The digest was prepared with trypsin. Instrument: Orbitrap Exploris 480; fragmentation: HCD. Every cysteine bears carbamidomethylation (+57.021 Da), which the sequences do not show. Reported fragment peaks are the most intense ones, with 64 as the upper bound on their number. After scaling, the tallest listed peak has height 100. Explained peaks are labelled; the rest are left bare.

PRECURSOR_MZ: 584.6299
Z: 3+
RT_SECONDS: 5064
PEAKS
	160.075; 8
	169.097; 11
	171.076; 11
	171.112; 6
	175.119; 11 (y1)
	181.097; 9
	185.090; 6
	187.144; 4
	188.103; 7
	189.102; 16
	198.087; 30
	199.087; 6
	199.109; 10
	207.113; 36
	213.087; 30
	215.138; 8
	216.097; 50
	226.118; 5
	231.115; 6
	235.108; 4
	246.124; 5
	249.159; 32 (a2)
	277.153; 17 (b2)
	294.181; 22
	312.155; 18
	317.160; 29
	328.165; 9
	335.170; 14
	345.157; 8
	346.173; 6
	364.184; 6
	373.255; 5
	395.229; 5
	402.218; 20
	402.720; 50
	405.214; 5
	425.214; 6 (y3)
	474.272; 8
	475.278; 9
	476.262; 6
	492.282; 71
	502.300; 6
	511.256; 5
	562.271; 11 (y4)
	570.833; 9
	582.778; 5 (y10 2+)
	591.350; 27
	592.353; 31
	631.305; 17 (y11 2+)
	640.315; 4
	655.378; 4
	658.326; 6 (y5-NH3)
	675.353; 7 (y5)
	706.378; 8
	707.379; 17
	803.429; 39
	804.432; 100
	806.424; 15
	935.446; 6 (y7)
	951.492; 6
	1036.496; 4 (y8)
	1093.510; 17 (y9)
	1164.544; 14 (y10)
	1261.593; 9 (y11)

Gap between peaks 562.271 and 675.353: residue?
Observed 113.082, residue mass 113.084, matched to leucine or isoleucine (L/I).

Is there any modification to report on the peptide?
Modifications to report: none.

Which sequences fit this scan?
IYLTPAGTEMLHYSR
Probability correct: 99%
Next best: nothing close

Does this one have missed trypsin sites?
No site was missed.